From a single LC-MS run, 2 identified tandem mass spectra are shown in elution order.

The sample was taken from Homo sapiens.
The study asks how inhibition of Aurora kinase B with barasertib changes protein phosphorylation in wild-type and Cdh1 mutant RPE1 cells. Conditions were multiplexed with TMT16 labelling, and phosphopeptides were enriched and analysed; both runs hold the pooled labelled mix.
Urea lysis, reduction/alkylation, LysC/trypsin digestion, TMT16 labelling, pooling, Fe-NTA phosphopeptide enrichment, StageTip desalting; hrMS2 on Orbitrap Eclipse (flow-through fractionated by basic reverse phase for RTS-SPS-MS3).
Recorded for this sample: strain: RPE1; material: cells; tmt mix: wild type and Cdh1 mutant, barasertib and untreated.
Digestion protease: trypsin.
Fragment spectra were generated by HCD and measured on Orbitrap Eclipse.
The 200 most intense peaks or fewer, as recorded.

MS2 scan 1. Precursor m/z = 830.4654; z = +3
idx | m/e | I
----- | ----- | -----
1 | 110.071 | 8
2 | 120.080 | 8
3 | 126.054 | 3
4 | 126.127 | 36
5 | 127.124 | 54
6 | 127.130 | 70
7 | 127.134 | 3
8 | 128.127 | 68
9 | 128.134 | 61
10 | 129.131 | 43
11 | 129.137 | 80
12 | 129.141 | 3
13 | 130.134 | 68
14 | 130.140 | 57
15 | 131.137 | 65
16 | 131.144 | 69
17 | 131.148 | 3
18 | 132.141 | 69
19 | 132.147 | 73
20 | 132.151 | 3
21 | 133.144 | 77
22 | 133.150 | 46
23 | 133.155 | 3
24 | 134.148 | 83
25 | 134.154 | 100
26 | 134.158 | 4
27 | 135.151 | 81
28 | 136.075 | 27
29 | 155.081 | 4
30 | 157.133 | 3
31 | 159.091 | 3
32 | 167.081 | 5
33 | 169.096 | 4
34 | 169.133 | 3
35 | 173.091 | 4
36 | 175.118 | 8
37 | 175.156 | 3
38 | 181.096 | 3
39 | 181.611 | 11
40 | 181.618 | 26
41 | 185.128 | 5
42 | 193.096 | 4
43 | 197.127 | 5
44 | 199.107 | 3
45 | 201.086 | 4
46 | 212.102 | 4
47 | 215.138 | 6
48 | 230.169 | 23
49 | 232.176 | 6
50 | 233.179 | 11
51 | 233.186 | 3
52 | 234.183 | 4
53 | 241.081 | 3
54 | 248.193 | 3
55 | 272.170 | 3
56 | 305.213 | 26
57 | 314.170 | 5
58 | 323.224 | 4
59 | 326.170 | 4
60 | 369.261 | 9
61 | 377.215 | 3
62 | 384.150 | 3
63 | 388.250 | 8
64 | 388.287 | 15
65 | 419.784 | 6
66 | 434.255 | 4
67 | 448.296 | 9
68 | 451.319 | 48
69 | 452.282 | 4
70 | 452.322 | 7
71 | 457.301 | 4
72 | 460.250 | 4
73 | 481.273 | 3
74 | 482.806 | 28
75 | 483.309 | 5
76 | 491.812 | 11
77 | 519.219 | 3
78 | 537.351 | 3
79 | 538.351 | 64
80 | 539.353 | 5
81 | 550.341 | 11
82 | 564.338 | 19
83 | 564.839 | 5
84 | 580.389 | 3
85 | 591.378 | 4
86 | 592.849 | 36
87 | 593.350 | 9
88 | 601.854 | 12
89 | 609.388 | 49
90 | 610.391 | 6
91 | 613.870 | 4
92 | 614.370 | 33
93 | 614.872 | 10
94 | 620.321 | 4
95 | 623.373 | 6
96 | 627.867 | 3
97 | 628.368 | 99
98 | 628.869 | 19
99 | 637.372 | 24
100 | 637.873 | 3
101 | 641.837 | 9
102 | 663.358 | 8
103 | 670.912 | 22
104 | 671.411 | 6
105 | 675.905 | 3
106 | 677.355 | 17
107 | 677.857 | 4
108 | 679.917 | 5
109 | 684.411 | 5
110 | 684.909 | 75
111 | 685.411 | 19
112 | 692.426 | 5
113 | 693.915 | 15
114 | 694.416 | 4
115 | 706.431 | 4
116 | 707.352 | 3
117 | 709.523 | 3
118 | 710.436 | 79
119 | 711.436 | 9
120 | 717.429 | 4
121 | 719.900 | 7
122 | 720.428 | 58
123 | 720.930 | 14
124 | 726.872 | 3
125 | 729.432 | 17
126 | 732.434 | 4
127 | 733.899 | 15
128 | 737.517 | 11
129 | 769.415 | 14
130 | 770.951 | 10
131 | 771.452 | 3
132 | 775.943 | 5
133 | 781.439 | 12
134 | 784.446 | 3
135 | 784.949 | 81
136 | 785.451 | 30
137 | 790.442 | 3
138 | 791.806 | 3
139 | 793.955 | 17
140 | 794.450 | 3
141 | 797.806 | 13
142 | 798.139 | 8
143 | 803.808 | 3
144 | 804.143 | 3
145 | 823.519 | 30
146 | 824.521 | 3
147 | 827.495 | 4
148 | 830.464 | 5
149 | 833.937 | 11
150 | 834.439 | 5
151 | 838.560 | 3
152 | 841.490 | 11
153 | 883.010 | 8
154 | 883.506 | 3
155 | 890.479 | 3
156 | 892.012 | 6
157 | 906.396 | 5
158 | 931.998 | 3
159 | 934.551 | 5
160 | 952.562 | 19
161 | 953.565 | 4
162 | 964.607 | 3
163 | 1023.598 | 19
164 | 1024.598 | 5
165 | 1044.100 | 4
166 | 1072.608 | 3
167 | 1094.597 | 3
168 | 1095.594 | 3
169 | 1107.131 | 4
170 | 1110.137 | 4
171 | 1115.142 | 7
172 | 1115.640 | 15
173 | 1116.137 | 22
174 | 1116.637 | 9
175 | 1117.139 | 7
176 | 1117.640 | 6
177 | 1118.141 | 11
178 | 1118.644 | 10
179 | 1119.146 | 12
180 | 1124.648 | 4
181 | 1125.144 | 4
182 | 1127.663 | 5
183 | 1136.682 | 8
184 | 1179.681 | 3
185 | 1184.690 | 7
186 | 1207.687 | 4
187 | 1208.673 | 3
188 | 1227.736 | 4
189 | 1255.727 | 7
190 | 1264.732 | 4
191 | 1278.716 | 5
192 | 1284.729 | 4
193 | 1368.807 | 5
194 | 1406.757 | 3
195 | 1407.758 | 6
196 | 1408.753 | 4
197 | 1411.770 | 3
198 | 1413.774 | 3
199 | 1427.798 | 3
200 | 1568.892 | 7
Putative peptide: (tmtpro)-K(tmtpro)TGS(ph)YGALAEITASK(tmtpro) 99%
PTMs: a TMTpro tag on the N-terminus, a TMTpro tag on K1, phosphorylation on S4 and a TMTpro tag on K15
Calculated mass: 2488.3760 Da
Precursor error: -0.7 ppm
Explained intensity: 77%
Assignments: reporter ion (126.127); reporter ion (127.124); reporter ion (127.130); reporter ion (127.134); reporter ion (128.127); reporter ion (128.134); reporter ion (129.131); reporter ion (129.137); reporter ion (129.141); reporter ion (130.134); reporter ion (130.140); reporter ion (131.137); reporter ion (131.144); reporter ion (131.148); reporter ion (132.141); reporter ion (132.147); reporter ion (132.151); reporter ion (133.144); reporter ion (133.150); reporter ion (133.155); reporter ion (134.148); reporter ion (134.154); reporter ion (134.158); reporter ion (135.151); imm(Y) (136.075); TA-18 internal (155.081); AL-28 internal (157.133); TA internal (173.091); AL internal (185.128); IT-18 internal (197.127); AE internal (201.086); IT internal (215.138); intact tag (305.213); LAE internal (314.170); b1^2 (369.261); b2^2 (419.784); b3^2 (448.296); y1 (451.319); y1 M+1 (452.322); b4-98^2 (482.806); b4-98^2 M+1 (483.309); y2 (538.351); y2 M+1 (539.353); b5-98^2 (564.338); b5-98^2 M+1 (564.839); y3-18 (591.378); b6-98^2 (592.849); b6-98^2 M+1 (593.350); y3 (609.388); y3 M+1 (610.391); b7-98^2 (628.368); b7-98^2 M+1 (628.869); b6^2 (641.837); b7^2 (677.355); b7^2 M+1 (677.857); b8-98^2 (684.909); b8-98^2 M+1 (685.411); y4-18 (692.426); a1 (709.523); y4 (710.436); y4 M+1 (711.436); b9-98^2 (720.428); b9-98^2 M+1 (720.930); b8^2 (733.899); b1 (737.517); b9^2 (769.415); b10-98^2 (784.949); b10-98^2 M+1 (785.451); precursor-98^3 (797.806); precursor-98^3 M+1 (798.139); y5 (823.519); y5 M+1 (824.521); precursor^3 (830.464); b10^2 (833.937); b10^2 M+1 (834.439); b2 (838.560); b11-98^2 (841.490); b11^2 (890.479); b12-98^2 (892.012); b12-18^2 (931.998); y6-18 (934.551); y6 (952.562); y6 M+1 (953.565); b4-98 (964.607); y7 (1023.598); y7 M+1 (1024.598); b5-98 (1127.663); y8 (1136.682); b6-98 (1184.690); b7-98 (1255.727); y10 (1264.732); b8-98 (1368.807); y11 (1427.798); b10-98 (1568.892)

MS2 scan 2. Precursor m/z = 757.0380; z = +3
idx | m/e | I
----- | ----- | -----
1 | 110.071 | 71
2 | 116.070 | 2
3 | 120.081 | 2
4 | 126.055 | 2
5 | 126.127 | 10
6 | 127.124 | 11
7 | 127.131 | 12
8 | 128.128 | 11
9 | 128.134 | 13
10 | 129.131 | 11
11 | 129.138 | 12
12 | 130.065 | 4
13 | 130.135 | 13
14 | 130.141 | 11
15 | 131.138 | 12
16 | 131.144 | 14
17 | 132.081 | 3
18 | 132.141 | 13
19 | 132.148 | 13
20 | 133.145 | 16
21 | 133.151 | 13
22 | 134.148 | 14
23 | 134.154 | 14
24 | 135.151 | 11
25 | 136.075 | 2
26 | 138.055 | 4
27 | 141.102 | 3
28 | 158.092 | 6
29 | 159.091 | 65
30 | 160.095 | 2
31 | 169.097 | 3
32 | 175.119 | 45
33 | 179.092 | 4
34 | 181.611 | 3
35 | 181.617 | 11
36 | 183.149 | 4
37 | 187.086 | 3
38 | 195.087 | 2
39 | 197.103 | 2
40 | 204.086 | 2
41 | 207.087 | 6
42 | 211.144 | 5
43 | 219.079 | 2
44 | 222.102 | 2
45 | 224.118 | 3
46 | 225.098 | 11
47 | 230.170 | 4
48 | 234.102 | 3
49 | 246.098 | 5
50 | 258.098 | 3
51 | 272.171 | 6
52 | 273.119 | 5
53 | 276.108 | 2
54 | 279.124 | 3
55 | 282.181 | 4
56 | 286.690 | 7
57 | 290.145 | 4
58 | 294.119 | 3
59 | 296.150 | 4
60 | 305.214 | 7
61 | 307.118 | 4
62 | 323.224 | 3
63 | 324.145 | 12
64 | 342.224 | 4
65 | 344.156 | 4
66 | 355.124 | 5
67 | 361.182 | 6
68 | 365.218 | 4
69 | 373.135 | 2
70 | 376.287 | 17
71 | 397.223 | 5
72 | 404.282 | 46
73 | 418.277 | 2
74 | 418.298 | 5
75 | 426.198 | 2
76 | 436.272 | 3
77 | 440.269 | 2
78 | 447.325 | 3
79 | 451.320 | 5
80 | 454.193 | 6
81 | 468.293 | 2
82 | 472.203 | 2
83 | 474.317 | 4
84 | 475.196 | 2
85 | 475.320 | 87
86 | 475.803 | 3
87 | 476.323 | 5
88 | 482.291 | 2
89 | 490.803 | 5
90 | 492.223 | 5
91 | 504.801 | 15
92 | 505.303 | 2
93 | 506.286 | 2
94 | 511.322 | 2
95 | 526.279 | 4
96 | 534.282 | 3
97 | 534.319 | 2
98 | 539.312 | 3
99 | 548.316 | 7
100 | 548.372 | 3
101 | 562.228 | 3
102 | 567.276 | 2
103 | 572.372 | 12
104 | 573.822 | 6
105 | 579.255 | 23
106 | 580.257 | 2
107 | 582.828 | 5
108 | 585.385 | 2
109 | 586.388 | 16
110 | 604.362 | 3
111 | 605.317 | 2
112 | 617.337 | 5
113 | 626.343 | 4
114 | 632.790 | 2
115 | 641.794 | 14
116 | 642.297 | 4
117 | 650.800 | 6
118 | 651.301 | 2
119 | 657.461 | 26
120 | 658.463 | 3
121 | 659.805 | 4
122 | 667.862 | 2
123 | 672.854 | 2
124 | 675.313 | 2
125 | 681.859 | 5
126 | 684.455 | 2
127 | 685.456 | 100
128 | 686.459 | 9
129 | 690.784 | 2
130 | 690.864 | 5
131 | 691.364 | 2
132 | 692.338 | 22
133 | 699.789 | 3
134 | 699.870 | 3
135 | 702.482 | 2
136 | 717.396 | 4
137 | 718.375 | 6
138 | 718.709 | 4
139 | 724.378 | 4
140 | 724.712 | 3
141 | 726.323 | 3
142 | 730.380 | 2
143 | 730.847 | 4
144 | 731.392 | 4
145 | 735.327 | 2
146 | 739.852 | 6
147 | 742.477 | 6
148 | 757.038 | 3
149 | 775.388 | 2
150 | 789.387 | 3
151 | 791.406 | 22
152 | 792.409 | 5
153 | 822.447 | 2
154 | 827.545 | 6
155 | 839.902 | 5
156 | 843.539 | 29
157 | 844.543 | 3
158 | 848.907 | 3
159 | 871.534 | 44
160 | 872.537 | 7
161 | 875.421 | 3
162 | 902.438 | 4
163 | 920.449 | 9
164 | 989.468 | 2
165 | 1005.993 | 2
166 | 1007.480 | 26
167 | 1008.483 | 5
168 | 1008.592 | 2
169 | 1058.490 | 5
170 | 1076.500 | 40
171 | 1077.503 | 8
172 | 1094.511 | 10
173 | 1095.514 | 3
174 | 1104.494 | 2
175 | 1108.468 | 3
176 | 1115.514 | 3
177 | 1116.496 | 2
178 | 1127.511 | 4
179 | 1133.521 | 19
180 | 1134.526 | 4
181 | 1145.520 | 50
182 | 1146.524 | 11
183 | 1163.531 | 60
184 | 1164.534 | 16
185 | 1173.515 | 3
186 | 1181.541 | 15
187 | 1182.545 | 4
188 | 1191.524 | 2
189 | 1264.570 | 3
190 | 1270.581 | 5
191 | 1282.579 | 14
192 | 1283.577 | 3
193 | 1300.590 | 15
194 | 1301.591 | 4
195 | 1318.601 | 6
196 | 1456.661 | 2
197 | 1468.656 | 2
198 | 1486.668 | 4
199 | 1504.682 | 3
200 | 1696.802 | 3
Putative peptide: (tmtpro)-VAPLWHSS(ph)SEVISMADR 90% / (tmtpro)-VAPLWHS(ph)SSEVISMADR 10%
PTMs: a TMTpro tag on the N-terminus and phosphorylation on S8
Calculated mass: 2268.0935 Da
Precursor error: -0.6 ppm
Explained intensity: 73%
Assignments for the leading candidate: imm(H) (110.071); reporter ion (126.127); reporter ion (127.124); reporter ion (127.131); reporter ion (128.128); reporter ion (128.134); reporter ion (129.131); reporter ion (129.138); reporter ion (130.135); reporter ion (130.141); reporter ion (131.138); reporter ion (131.144); reporter ion (132.141); reporter ion (132.148); reporter ion (133.145); reporter ion (133.151); reporter ion (134.148); reporter ion (134.154); reporter ion (135.151); AP-28 internal (141.102); y1-17 (158.092); imm(W) (159.091); imm(W) M+1 (160.095); AP internal (169.097); y1 (175.119); PL-28 internal (183.149); HS-28 internal (197.103); HS-18 internal (207.087); PL internal (211.144); SM internal (219.079); HS internal (225.098); y2-17 (273.119); APL internal (282.181); y2 (290.145); WH-28 internal (296.150); intact tag (305.214); WH internal (324.145); y3-17 (344.156); y3 (361.182); a1 (376.287); PLW internal (397.223); b1 (404.282); a2 (447.325); y4-17 (475.196); b2 (475.320); b2 M+1 (476.323); y4 (492.223); b6^2 (504.801); b6^2 M+1 (505.303); PLWH internal (534.282); b7-18^2 (539.312); b7^2 (548.316); y5-17 (562.228); b3 (572.372); y5 (579.255); y5 M+1 (580.257); b8-98^2 (582.828); b9-98^2 (626.343); y12-98^2 (650.800); y12-98^2 M+1 (651.301); a4 (657.461); a4 M+1 (658.463); y6-17 (675.313); b4 (685.456); b4 M+1 (686.459); y12-18^2 (690.784); b10-98^2 (690.864); b10-98^2 M+1 (691.364); y6 (692.338); y12^2 (699.789); precursor-98^3 (724.378); precursor-98^3 M+1 (724.712); b10-18^2 (730.847); b10^2 (739.852); precursor^3 (757.038); b11^2 (789.387); y7 (791.406); y7 M+1 (792.409); a5 (843.539); a5 M+1 (844.543); y15-98^2 (848.907); b5 (871.534); b5 M+1 (872.537); y8-18 (902.438); y8 (920.449); y9-18 (989.468); y9 (1007.480); y9 M+1 (1008.483); b6 (1008.592); y10-98 (1076.500); y10-98 M+1 (1077.503); y11-98 (1163.531); y11-98 M+1 (1164.534); y12-98 (1300.590); y12-98 M+1 (1301.591); y13-98 (1486.668); y15-98 (1696.802)